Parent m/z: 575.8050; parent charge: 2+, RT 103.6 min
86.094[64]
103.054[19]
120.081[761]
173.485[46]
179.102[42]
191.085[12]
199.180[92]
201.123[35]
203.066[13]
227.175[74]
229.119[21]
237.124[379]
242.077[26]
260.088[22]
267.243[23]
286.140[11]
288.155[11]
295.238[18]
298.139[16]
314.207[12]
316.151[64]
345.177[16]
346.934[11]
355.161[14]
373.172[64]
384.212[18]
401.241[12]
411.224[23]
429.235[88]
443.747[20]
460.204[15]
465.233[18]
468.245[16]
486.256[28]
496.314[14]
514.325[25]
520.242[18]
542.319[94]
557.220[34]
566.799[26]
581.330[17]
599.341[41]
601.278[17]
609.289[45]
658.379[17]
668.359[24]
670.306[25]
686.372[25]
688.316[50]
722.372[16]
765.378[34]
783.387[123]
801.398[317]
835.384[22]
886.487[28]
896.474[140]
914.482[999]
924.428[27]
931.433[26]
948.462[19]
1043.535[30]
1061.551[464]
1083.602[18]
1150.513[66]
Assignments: y2 +FA (237.124), y4 +DI (465.233), y6 +GS (609.289), y7 +L (722.372), y9 +SD (924.428), b2 +LL (227.175), b3 +S (314.207), b4 +D (429.235), b5 +L (542.319), b6 +G (599.341), b7 +S (686.372), b8 +D (801.398), b9 +I (914.482), b10 +F (1061.551), b4-H2O (411.224), b6-H2O (581.330), b7-H2O (668.359), b8-H2O (783.387), b9-H2O (896.474), b10-H2O (1043.535), a2 (199.180), a4 (401.241), a5 (514.325), a7 (658.379), a9 (886.487), precursor-H2O^2 (566.799), internal-LS (201.123), internal-SD (203.066), internal-DL (229.119), internal-GSD-H2O (242.077), internal-GSD (260.088), internal-DLG (286.140), internal-LSD-H2O (298.139), internal-LSD (316.151), internal-SDLG (373.172), F immonium (120.081)
Peptide call: LLSDLGSDIFA, 0.99
Modified residues: none | Chemical formula: C52H83N11O18 | Monoisotopic mass: 1149.5918 Da | Precursor mass error: +3.2 ppm | Share of listed intensity explained: 85% | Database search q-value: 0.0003 | Species: Homo sapiens | Observed mass: 1149.595 Da

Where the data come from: The sample comes from Homo sapiens. Experimental condition: run type: fraction series; strain: SK-N-MC expressing HLA-A*02:01; material: cells; health: Ewing sarcoma; treatment: untreated; extract: HLA class I peptides (bb7.2 immunoprecipitation); fraction: 3. The peptides were analyzed without enzymatic digestion. Tandem mass spectra were obtained on Orbitrap Fusion.